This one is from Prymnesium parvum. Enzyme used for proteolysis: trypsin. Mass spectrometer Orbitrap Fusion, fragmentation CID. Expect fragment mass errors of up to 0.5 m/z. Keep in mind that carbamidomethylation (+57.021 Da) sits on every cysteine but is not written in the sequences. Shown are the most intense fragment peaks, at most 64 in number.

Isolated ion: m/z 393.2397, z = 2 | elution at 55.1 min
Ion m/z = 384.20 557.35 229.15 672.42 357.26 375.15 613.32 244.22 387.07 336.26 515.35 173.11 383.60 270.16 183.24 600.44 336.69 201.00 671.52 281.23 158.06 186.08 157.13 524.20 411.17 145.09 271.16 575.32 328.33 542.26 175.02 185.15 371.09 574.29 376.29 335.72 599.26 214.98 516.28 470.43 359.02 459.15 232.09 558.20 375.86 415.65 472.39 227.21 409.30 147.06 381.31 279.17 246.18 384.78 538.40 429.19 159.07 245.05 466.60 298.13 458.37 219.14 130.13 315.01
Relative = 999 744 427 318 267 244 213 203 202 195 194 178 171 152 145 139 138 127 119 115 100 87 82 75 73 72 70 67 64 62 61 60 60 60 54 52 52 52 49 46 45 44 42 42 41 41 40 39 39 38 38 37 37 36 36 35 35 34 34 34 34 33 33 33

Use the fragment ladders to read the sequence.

Neutral precursor mass: 784.465 Da, from m/z 393.2397 at charge 2+.

y ladder from the C-terminus, baseline water + proton = 19.018:
y1 147.06: +128.04 = K/Q
y2 244.22: +97.16 = P
y3 357.26: +113.04 = L/I
y4 470.43: +113.17 = L/I
y5 557.35: +86.92 = S
y6 672.42: +115.07 = D
Intact peptide (MH+) less the final y ion: 113.05 = L/I

b ladder as read from the N-terminus, with a proton (1.007) as the base:
b2 229.15: +228.14 = maybe D + L/I, or E + V, or M + P, or N + N; order not shown
b4 429.19: +200.04 = maybe A + E, or L/I + S, or T + V; order not shown
b5 542.26: +113.07 = L/I
From the last b ion to the whole peptide (MH+ - H2O): 225.20 = maybe K/Q + P; order not shown

matched_peptide = LDSILPK; calculated_mass = 784.469 Da. Caveat: nothing in these steps tells L from I or K from Q.

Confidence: confident
Assigned peaks: y1-NH3 = 130.13, y1 = 147.06, a2 = 201.00, y2-NH3 = 227.21, b2 = 229.15, y2 = 244.22, b3-H2O = 298.13, y6 2+ = 336.69, y3 = 357.26, p-H2O 2+ = 384.20, b4-H2O = 411.17, b4 = 429.19, y4 = 470.43, b5 = 542.26, y5 = 557.35, y5 M+1 = 558.20, y6 = 672.42